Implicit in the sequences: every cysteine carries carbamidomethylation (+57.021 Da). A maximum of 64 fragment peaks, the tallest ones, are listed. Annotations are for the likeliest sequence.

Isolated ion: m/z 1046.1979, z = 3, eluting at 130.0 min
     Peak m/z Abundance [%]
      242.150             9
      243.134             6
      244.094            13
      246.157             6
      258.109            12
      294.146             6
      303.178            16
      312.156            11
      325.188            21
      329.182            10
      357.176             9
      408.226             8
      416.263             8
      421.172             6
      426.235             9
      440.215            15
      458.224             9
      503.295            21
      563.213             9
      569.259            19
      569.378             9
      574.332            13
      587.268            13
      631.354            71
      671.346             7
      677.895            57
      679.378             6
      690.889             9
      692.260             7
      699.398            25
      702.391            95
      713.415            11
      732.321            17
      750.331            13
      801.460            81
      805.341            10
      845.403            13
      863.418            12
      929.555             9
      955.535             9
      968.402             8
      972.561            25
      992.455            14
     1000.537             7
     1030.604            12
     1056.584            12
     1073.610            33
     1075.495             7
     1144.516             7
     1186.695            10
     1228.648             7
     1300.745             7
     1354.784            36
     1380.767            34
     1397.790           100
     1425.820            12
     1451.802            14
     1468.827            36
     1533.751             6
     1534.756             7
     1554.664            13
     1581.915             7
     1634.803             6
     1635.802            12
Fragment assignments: 242.15 int. LQ, 246.16 y2, 258.11 int. QE, 303.18 y3, 312.16 b3-H2O, 325.19 int. PNL, 329.18 int. SLQ, 416.26 y4, 421.17 int. QEY, 426.24 int. PNLT, 440.22 b4-H2O, 458.22 b4, 503.30 y5, 569.26 b5-H2O, 574.33 y6, 587.27 b5, 631.35 y7, 677.90 y14^2, 702.39 y8, 713.42 y15^2, 732.32 b6-H2O, 750.33 b6, 801.46 y9, 845.40 b7-H2O, 863.42 b7, 929.56 y10, 1030.60 y11, 1354.78 y14, 1425.82 y15
Suggested sequence: ESLQEYLE(+14.02)TSM(+15.99)NE(+14.02)IAPNLTKVAGASLGAR - 45%

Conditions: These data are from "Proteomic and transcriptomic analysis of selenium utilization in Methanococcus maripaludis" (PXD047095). Sample species: Methanococcus maripaludis. Recorded for this sample: strain: JJ (DSM 2067); genome: CP026606; material: cells; medium: McSe medium. Digestion: trypsin. Fragmentation: HCD; instrument: Q Exactive.